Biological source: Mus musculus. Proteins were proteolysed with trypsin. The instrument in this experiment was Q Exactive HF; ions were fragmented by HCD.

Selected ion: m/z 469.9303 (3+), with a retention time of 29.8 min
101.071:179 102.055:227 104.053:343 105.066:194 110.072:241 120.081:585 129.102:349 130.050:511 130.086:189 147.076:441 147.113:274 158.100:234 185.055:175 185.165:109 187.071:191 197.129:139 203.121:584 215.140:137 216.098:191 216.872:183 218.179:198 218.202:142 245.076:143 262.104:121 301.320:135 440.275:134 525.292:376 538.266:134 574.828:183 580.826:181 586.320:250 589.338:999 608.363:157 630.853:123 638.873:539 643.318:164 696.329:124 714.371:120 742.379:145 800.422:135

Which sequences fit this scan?
MVWRINPAHRK
Confidence in the match: 99%

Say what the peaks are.
immonium M = 104.053, immonium H = 110.072, y1-H2O = 129.102, y1-NH3 = 130.086, y1 = 147.113, a2 = 203.121, y3 = 440.275, y9-NH3 2+ = 580.826, y9 2+ = 589.338, y5 = 608.363, y10 2+ = 638.873, b6 = 800.422

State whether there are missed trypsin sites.
The peptide has 2, after R4 and R10.